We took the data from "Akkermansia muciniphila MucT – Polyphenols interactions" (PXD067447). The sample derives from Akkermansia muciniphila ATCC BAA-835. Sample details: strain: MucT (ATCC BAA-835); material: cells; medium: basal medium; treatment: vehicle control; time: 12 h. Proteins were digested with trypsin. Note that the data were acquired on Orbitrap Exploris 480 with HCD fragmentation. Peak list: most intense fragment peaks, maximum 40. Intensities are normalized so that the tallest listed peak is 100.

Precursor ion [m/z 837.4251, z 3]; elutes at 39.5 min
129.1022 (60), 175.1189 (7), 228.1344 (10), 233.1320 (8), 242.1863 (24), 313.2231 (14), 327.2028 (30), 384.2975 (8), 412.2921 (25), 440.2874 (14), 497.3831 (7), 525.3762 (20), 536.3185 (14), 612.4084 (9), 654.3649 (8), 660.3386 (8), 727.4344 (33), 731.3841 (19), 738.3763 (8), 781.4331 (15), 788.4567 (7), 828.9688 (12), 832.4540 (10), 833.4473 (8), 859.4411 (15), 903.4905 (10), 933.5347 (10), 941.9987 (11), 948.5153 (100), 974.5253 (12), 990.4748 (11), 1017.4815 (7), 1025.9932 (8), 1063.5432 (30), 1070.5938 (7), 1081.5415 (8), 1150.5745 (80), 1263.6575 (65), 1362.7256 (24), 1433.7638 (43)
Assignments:
mz,ion
175.1189,y1
233.1320,a2
660.3386,y6
731.3841,y7
859.4411,y8
990.4748,y9
First choice: M(+15.99)LNNLTTKFQEALMQAQQTAGR - 45%; alternatively MLNNLTTKFQEALM(+15.99)QAQQTAGR - 15%; alternatively another sequence or form - 40%
These differ only in where the modification sits.
Neutral mass: 2509.253 Da